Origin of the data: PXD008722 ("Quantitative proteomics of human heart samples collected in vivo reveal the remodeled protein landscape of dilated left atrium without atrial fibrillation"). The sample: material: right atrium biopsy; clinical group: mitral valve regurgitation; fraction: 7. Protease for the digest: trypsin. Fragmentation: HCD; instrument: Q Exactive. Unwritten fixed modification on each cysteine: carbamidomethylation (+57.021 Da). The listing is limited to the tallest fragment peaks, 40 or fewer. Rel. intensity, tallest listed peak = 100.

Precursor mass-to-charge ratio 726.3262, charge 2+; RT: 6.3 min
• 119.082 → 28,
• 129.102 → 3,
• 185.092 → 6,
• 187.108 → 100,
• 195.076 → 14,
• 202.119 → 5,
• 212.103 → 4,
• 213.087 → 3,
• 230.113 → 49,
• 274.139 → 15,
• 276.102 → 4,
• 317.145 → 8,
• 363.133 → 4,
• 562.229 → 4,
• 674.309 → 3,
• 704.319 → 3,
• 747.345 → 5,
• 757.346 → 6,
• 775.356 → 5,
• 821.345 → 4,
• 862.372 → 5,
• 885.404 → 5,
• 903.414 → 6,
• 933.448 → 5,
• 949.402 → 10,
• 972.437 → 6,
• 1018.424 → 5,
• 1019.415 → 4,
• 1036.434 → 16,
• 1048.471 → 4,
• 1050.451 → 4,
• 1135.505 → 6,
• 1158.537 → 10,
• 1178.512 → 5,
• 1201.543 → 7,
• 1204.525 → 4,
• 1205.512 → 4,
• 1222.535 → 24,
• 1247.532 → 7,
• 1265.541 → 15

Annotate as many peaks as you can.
{"y2 +PA": 187.11, "y3 +S": 274.14, "y9": 933.45, "y10 +D": 1048.47, "y11 +S": 1135.51, "y12 +S": 1222.54, "b2 +TQ": 230.11, "b3 +S": 317.15, "b7": 704.32, "b8 +A": 775.36, "b9 +Q": 903.41, "b10 +M(+15.99)": 1050.45, "b11 +Q": 1178.51, "b12 +S": 1265.54, "y12-CH4SO": 1158.54, "y12-H2O": 1204.53, "y12-NH3": 1205.51, "b2-H2O": 212.10, "b2-NH3": 213.09, "b8-H2O": 757.35, "b9-H2O": 885.40, "b12-CH4SO": 1201.54, "b12-H2O": 1247.53, "a2": 202.12, "int. SP": 185.09, "int. QM(+15.99)": 276.10, "int. M(+15.99)QS": 363.13}

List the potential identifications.
TQSSDGKAQM(+15.99)QSPA [99%]

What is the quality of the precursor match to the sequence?
The theoretical value, m/z 726.3252, yields a relative error of +1.4 ppm.

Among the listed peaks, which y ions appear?
y2, y3, y9, y10, y11 and y12.

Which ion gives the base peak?
The peak at m/z 187.108 is assigned to y2, which represents the last 2 residues (PA), charge 1+.

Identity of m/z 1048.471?
Identity of m/z 1048.471: y10 - the last 10 residues (DGKAQMQSPA), charge 1+.